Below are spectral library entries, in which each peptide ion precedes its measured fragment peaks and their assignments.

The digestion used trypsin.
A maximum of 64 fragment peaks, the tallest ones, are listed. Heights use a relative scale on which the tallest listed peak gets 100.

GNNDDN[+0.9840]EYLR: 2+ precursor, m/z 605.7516
110.0714 47
116.0695 11
120.0781 20
127.0698 67
129.0986 100
130.0651 27
136.0703 25
141.0847 15
147.0931 42
155.0686 54
157.0875 12
159.0795 11
166.0529 16
169.1026 19
171.0813 48
172.0790 30
173.1030 21
175.1203 54 y_1
183.1204 19
186.1186 24
187.0952 17
189.0872 11
199.0860 12
201.1202 40
203.1027 31
213.1013 16
215.1313 12
217.1065 35
226.1209 20
244.1305 56
269.0985 17
285.1893 34
288.2035 22 y_2
314.1668 67
398.2041 25
451.2653 52 y_3
482.1801 13
542.3005 15
562.3027 14 y_4-H2O
580.3120 55 y_4
639.3515 29
649.3306 18
669.3092 12
686.3094 16
695.3384 88 y_5
751.3411 13
778.3730 12
792.3588 12 y_6-H2O
809.3979 82
878.4277 30
890.4005 12
896.4491 17
906.4733 24
907.4291 18
925.3911 41 y_7
935.3967 12
941.4456 12
941.4551 13
1022.4147 17 y_8-NH3
1039.4353 30 y_8
1173.5973 12
1191.5786 15
1210.5789 78
1383.6748 12
Confidence: 0.99

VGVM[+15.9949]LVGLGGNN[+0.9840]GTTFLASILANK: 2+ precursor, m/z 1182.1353
120.0788 19 imm(F)
129.1016 22 a_2
136.0768 11
138.0549 24
147.1123 11 y_1
163.0614 23
168.0677 11
204.0867 33
230.1128 27
233.1332 17
244.1334 12 y_2-NH3
247.1146 11
256.1647 24 b_3
261.1430 50
289.0932 15
304.1338 41 internal GVM[+15.9949]
332.1865 41 y_3
360.1961 40 internal VM[+15.9949]L
387.1534 10
403.2010 57 b_4
417.2172 49 internal GVM[+15.9949]L
445.2740 48 y_4
452.2876 30 b_5-CH4SO
457.2483 11
471.2644 22
488.2910 63 a_5
516.2858 100 b_5
551.3517 32 b_6-CH4SO
558.3526 19 y_5
570.3332 14
573.3084 24
584.3484 12
587.3614 30 a_6
615.3556 37 b_6
645.3931 54 y_6
672.3797 17 b_7
683.4137 14
686.3914 27
716.4323 52 y_7
757.4692 10 a_8
785.4634 19 b_8
829.5095 31 y_8
928.4724 10
976.5900 21 y_9
995.5519 12 b_11-H2O
1003.4568 10
1015.4873 9
1059.5537 39
1077.6310 19 y_10
1116.5321 14
1173.5795 12
1235.6989 42 y_12
1286.6448 9 b_14
1350.7273 17 y_13
1369.6742 15 b_15-H2O
1464.7656 13 y_14
1516.7433 17 b_16-H2O
1521.7921 29 y_15
1560.7930 12 y_16-H2O
1578.8124 100 y_16
1691.9039 22 y_17
1730.8976 13 y_18-H2O
1748.9169 98 y_18
1847.9956 19 y_19
Confidence: 0.99